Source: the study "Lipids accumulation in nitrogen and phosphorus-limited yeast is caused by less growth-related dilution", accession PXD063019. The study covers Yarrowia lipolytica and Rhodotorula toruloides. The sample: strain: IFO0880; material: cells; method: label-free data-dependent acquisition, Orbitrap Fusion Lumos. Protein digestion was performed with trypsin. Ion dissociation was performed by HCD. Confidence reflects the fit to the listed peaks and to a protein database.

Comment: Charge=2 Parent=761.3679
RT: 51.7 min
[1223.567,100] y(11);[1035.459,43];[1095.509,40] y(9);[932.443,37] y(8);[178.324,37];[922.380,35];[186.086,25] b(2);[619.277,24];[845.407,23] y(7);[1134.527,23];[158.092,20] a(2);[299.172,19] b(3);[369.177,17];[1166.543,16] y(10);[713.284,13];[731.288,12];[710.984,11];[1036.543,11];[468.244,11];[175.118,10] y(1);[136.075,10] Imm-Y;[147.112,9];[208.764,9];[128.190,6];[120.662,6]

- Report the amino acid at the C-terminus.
  Arginine [R].

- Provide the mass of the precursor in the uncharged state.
  A neutral mass of 1520.721 Da follows from (m/z − 1.00728) × 2.

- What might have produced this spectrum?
  NAIGAYSGSYSIYR
Assignment confidence: 99%

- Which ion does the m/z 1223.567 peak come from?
  Ion y(11) is the peak at m/z 1223.567: the last 11 residues (GAYSGSYSIYR), charge 1+.

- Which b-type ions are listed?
  b2 and b3.

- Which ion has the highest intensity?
  The peak at m/z 1223.567 comes from y(11), that is, the last 11 residues (GAYSGSYSIYR), charge 1+.